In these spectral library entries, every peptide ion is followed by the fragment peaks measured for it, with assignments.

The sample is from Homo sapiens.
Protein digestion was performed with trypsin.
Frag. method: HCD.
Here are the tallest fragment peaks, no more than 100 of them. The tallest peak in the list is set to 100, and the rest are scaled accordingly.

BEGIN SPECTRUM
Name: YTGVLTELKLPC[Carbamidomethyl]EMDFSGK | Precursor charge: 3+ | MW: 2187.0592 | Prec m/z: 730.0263
    m/z (Th)    Intensity   annotation
======================================
     163.112         65.0
     173.463          5.9
     175.120          9.3
     177.128          4.0
     178.054         11.7
     192.103         22.1
     204.135          8.0           y2
     210.027         16.8
     215.140          4.9
     216.099          4.5
     223.109          9.8
     230.115          4.3
     231.100          4.3
     233.130          4.5
     237.125         32.1           a2
     242.188          8.0
     247.109          8.6       b2-H2O
     258.147          6.5 internal TGV
     260.043          4.0
     265.120         20.7           b2
     270.184          4.5 internal GVL
     288.202          4.7
     290.156         11.6
     291.169          7.7           y3
     304.131         21.9       b3-H2O
     322.142         11.9           b3
     326.174          9.7 internal LTE-H2O
     344.184         13.7 internal LTE
     371.232          7.2 internal ELK
     393.217         19.4           a4
     421.215          7.5           b4
     438.239         12.3           y4
     457.266          4.7 internal LTEL
     472.279          4.4 internal TELK
     482.266          5.2
     484.324          3.9
     485.292          5.7
     500.278          5.0
     535.723         11.9        y9 2+
     553.265          7.7           y5
     562.280         17.3
     585.365         13.3
     592.264          6.2       y10 2+
     605.798          4.2
     613.355          6.5
     615.366          4.3
     633.201          5.2 internal PC[Carbamidomethyl]EMD
     656.311          8.8       y11 2+
     673.327          4.3
     673.828          6.0
     680.439          6.6
     684.306          5.4           y6
     698.450          7.7
     712.352          5.3
     712.854          6.6       y12 2+
     732.389          8.6
     748.414          9.5
     776.404          3.8
     777.375          4.6       y13 2+
     780.342         12.8
     781.332          4.8
     803.370          7.3
     813.354          5.2           y7
     825.428          4.5
     827.900         14.4       y14 2+
     851.374         23.2
     854.540         10.2
     863.434         16.1
     867.369          5.4
     875.431          4.4   y15-H2O 2+
     878.443         12.9
     884.442         24.0       y15 2+
     912.466          5.7
     929.447          4.6
     950.445         17.7
     962.001          4.6
     962.490         24.1       y17 2+
     966.438          5.7
     973.377          5.4           y8
    1013.009          9.2       y18 2+
    1026.494         11.7
    1052.426          6.2       y9-H2O
    1059.547          6.7
    1070.435        100.0           y9
    1076.501          5.1
    1123.548         24.2
    1130.561          4.4
    1133.481          4.7
    1183.517         34.3          y10
    1210.590          9.4
    1233.558          6.7
    1248.588          6.6
    1279.558          8.7
    1282.568          6.5
    1284.568          4.0
    1297.556         67.6
    1311.610         17.3          y11
    1554.755          4.2
    1656.079          4.3
    1996.694          5.7
END SPECTRUM
Conf.: very high, 99%